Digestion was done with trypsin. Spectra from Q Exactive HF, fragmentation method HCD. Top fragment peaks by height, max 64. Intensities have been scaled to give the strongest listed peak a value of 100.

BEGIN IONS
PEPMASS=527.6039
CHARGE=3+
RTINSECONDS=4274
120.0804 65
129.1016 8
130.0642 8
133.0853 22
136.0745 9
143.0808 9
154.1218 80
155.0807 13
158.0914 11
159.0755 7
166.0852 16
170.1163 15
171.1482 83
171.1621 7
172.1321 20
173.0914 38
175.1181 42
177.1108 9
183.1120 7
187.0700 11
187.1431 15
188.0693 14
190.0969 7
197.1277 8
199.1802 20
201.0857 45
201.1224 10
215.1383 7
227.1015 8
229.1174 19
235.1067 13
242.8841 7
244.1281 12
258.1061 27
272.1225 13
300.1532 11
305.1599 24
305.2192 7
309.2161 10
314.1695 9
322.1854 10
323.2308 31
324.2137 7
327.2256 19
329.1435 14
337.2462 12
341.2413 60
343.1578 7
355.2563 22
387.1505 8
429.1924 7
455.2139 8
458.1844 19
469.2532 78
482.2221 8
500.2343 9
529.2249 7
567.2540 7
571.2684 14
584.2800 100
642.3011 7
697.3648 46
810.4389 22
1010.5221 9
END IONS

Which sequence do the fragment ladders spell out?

From precursor m/z 527.6039 and charge 3+, the neutral mass comes to 1579.790 Da.

y series read C-terminus first; origin at water plus a proton (19.018):
y1 175.1181: +156.1003 = R
y2 322.1854: +147.0673 = F
y3 469.2532: +147.0678 = F
y4 584.2800: +115.0268 = D
y5 697.3648: +113.0848 = L/I
y6 810.4389: +113.0741 = L/I
y8 1010.5221: +200.0832 = tentatively A + E, order unknown
Whole peptide (MH+) minus the last y ion: 570.28 = a gap, left open

From a start of one proton (1.007), the b ions read from the N-terminal end:
b2 201.0857: +200.0784 = tentatively A + E, or C + P, order unknown
b3 314.1695: +113.0838 = L/I
b4 429.1924: +115.0229 = D
b5 500.2343: +71.0419 = A
b6 571.2684: +71.0341 = A
b7 642.3011: +71.0327 = A

Joining the ladders at b 642.3011 and y 810.4389: 129.06 = E

That gives [200.0784]LDAAAELLDFFR; these steps do not settle the rest. Any L could be I.

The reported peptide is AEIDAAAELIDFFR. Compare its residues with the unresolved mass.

200.0784: AE, 200.080 by calculation
The peptide's calculated mass is 1579.788 Da.

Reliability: 99%
Identified fragments: 120.08 = imm F, 143.08 = int(AA), 158.09 = y1-NH3, 159.08 = int(DA-CO), 173.09 = a2, 175.12 = y1, 187.07 = int(DA), 201.09 = b2, 201.12 = int(ID-CO), 229.12 = int(ID), 258.11 = int(DAA), 272.12 = int(AAE), 300.15 = int(IDA), 305.16 = y2-NH3, 314.17 = b3, 322.19 = y2, 329.14 = int(DAAA), 343.16 = int(AAAE), 429.19 = b4, 469.25 = y3, 482.22 = b5-H2O, 500.23 = b5, 567.25 = y4-NH3, 571.27 = b6, 584.28 = y4, 642.30 = b7, 697.36 = y5, 810.44 = y6, 1010.52 = y8